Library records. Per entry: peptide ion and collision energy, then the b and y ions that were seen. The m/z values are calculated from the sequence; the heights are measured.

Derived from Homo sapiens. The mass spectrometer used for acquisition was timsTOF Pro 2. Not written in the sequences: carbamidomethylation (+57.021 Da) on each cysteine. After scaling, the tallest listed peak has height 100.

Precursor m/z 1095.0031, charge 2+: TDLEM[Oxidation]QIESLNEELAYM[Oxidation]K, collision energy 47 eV
294.15 ... 100 y2
457.21 ... 28 y3
459.21 ... 57 b4
528.25 ... 51 y4
606.24 ... 78 b5
641.33 ... 40 y5
734.30 ... 42 b6
770.38 ... 63 y6
847.39 ... 54 b7
899.42 ... 27 y7
976.43 ... 71 b8
1013.46 ... 23 y8
1063.46 ... 21 b9
1126.54 ... 36 y9
1176.55 ... 29 b10
1213.58 ... 50 y10
1290.59 ... 22 b11
1342.62 ... 64 y11
1455.70 ... 30 y12
1548.67 ... 12 b13
1583.76 ... 5 y13

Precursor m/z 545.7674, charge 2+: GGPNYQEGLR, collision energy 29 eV
326.15 ... 44 b4
345.22 ... 42 y3
474.27 ... 57 y4
489.21 ... 29 b5
602.33 ... 100 y5
765.39 ... 85 y6
879.43 ... 48 y7
976.48 ... 41 y8

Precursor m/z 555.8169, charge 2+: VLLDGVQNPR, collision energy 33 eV
386.21 ... 61 y3
498.29 ... 17 b5
514.27 ... 38 y4
613.34 ... 27 y5
670.36 ... 100 y6
725.42 ... 53 b7
785.39 ... 51 y7
839.46 ... 21 b8
898.47 ... 55 y8
1011.56 ... 24 y9

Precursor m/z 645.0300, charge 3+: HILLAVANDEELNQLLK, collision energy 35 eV
251.15 ... 28 b2
260.20 ... 69 y2
308.19 ... 32 y5^2+
364.23 ... 19 b3
373.28 ... 28 y3
474.27 ... 25 b9^2+
477.32 ... 57 b4
501.34 ... 28 y4
548.36 ... 100 b5
615.38 ... 84 y5
647.42 ... 76 b6
693.37 ... 20 y12^2+
716.88 ... 37 b13^2+
718.46 ... 39 b7
728.47 ... 36 y6
780.90 ... 27 b14^2+
832.50 ... 28 b8
837.45 ... 53 b15^2+
857.51 ... 20 y7
947.53 ... 32 b9
986.55 ... 42 y8
1076.57 ... 46 b10
1101.58 ... 21 y9
1205.62 ... 10 b11
1215.62 ... 29 y10
1286.66 ... 12 y11
1318.70 ... 40 b12

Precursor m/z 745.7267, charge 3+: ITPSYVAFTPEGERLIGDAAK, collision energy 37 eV
215.14 ... 46 b2
289.19 ... 72 y3
399.22 ... 54 b4
461.24 ... 18 y5
562.29 ... 17 b5
628.34 ... 50 y12^2+
661.36 ... 77 b6
678.86 ... 59 y13^2+
687.40 ... 44 y7
732.39 ... 56 b7
752.39 ... 97 y14^2+
787.91 ... 100 y15^2+
837.45 ... 37 y16^2+
879.46 ... 43 b8
918.98 ... 71 y17^2+
962.49 ... 57 y18^2+
1011.02 ... 80 y19^2+
1029.57 ... 31 y10
1061.54 ... 38 y20^2+
1077.56 ... 32 b10
1255.66 ... 35 y12
1263.63 ... 37 b12
1356.71 ... 31 y13

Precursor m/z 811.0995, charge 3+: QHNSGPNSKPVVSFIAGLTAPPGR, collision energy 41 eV
329.19 ... 80 y3
380.17 ... 53 b3
426.25 ... 100 y4
467.20 ... 30 b4
598.33 ... 52 y6
623.32 ... 59 b12^2+
711.41 ... 35 y7
740.37 ... 46 b14^2+
768.44 ... 51 y8
796.91 ... 62 b15^2+
805.47 ... 56 y16^2+
822.35 ... 71 b8
832.43 ... 84 b16^2+
839.47 ... 62 y9
950.44 ... 36 b9
952.56 ... 35 y10
954.54 ... 32 y19^2+
1083.59 ... 64 y22^2+
1099.63 ... 34 y11
1186.66 ... 37 y12
1285.73 ... 41 y13

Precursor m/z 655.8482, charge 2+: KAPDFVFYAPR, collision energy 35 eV
272.17 ... 26 y2
343.21 ... 28 y3
412.22 ... 27 b4
506.27 ... 31 y4
559.29 ... 30 b5
653.34 ... 100 y5
658.36 ... 26 b6
752.41 ... 32 y6
805.42 ... 22 b7
899.48 ... 43 y7
968.49 ... 11 b8
1014.50 ... 24 y8
1039.52 ... 12 b9
1111.56 ... 82 y9
1182.59 ... 21 y10

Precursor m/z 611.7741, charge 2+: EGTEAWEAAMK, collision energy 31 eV
278.15 ... 61 y2
349.19 ... 88 y3
417.16 ... 51 b4
420.23 ... 44 y4
488.20 ... 100 b5
549.27 ... 71 y5
735.35 ... 86 y6
803.32 ... 92 b7
806.39 ... 65 y7
935.43 ... 26 y8
1036.48 ... 65 y9
1076.44 ... 28 b10
1093.50 ... 39 y10

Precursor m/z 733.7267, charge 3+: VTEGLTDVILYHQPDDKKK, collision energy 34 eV
201.12 ... 40 b2
387.19 ... 59 b4
500.27 ... 46 b5
579.80 ... 100 y9^2+
601.32 ... 41 b6
636.34 ... 83 y10^2+
716.35 ... 61 b7
730.41 ... 54 y6
799.93 ... 34 y13^2+
850.45 ... 69 y14^2+
907.00 ... 23 y15^2+
928.50 ... 25 b9
935.51 ... 47 y16^2+
1000.03 ... 63 y17^2+
1050.55 ... 53 y18^2+

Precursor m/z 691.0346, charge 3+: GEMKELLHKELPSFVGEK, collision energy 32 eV
469.74 ... 100 b8^2+
575.25 ... 21 b5
598.31 ... 89 b10^2+
654.85 ... 80 b11^2+
763.40 ... 54 y7
876.48 ... 61 y8
877.50 ... 73 y15^2+
938.48 ... 48 b8
943.02 ... 68 y16^2+
963.00 ... 77 b17^2+
1007.54 ... 34 y17^2+